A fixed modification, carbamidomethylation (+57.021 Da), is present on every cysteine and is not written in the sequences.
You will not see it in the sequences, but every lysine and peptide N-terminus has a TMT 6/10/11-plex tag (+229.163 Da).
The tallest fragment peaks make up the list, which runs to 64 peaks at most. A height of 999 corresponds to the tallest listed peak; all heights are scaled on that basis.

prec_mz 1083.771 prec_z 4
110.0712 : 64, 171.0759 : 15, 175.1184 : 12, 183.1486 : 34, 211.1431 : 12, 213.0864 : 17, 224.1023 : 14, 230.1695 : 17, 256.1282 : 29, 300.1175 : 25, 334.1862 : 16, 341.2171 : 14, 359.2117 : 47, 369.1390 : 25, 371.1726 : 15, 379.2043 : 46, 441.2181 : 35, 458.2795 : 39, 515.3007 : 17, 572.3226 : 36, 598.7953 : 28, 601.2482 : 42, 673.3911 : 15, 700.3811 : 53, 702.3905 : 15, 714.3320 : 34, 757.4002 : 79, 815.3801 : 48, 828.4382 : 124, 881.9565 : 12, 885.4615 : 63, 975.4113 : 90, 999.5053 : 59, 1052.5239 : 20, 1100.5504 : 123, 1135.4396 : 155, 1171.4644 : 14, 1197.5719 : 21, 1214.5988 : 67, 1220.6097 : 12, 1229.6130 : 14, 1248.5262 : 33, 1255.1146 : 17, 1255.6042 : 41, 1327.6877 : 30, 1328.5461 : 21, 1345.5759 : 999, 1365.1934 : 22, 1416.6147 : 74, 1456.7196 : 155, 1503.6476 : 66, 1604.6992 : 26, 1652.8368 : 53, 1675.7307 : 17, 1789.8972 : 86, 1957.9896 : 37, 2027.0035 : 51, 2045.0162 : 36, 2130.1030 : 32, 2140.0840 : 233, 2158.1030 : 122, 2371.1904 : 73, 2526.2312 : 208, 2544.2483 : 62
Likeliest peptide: EVGGQGAGNTGGLEPVHPASLPDSSLATSAPLCCTLCHER
Confidence: 99%
Backbone bonds with an ion: 32 of 39
Taxon: Homo sapiens
Precursor neutral mass: 4331.055 Da
Order not fixed by the main ion series: P15-V16, P18-A19, P22-S25, H38-E39
Assignments: 175.12 (y1) | 441.22 (y3) | 601.25 (y4) | 714.33 (y5) | 815.38 (y6) | 975.41 (y7) | 1135.44 (y8) | 1248.53 (y9) | 1345.58 (y10) | 1416.61 (y11) | 1503.65 (y12) | 1604.70 (y13) | 1675.73 (y14) | 359.21 (b1) | 458.28 (b2) | 515.30 (b3) | 572.32 (b4) | 700.38 (b5) | 757.40 (b6) | 828.44 (b7) | 885.46 (b8) | 999.51 (b9) | 1100.55 (b10) | 1214.60 (b12) | 1327.69 (b13) | 1456.72 (b14) | 1652.84 (b16) | 1789.90 (b17) | 1957.99 (b19) | 2045.02 (b20) | 2158.10 (b21) | 2544.25 (b25) | 1328.55 (y10-NH3) | 1197.57 (b12-NH3) | 2027.00 (b20-H2O) | 2140.08 (b21-H2O) | 2526.23 (b25-H2O) | 2130.10 (a21) | 183.15 (internal-LP-CO) | 211.14 (internal-LP) | 213.09 (internal-PD) | 256.13 (internal-PAS) | 300.12 (internal-PDS) | 334.19 (internal-PVH) | 371.17 (internal-PLC) | 110.07 (H immonium) | 230.17 (cleaved tag)

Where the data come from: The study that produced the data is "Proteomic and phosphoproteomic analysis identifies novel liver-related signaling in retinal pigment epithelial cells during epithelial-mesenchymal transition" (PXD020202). The sample under study is from Homo sapiens. The sample: strain: hiPSC-derived retinal pigment epithelium (from IMR-90 fibroblast iPSCs); material: cells. The digestion used trypsin. Spectra were acquired on Q Exactive. Processing: isotope clusters collapsed and converted to charge 1; other peaks left as measured.